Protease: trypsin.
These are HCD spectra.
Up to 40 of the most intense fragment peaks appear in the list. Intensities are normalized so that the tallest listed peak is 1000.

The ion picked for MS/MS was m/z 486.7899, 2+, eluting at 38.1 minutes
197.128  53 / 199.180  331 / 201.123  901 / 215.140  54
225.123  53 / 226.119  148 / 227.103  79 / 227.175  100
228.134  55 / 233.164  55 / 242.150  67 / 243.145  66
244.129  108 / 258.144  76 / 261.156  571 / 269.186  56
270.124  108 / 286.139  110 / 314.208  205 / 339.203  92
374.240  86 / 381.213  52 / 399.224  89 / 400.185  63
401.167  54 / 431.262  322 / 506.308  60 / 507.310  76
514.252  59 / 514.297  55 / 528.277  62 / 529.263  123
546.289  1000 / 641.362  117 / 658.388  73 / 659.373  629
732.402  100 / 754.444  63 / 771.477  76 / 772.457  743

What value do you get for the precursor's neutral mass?
971.565 Da [(m/z − 1.00728) × 2].

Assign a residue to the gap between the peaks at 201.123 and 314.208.
Gap: 113.085 | Match: leucine or isoleucine (L/I) | Residue mass: 113.084

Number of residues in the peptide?
Its length is 9 residues.

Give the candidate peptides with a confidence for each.
SILLN(+0.98)GINK (very strong)

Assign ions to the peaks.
{"199.180": "int(IL-CO)", "201.123": "b2+", "227.175": "int(IL)", "228.134": "int(IN)", "243.145": "y2-H2O+", "244.129": "y2-NH3+", "261.156": "y2+", "286.139": "int(LN(+0.98)G)", "314.208": "b3+", "374.240": "y3+", "399.224": "int(LLN(+0.98)G)", "400.185": "int(N(+0.98)GIN)", "431.262": "y4+", "529.263": "y5-NH3+", "546.289": "y5+", "659.373": "y6+", "772.457": "y7+"}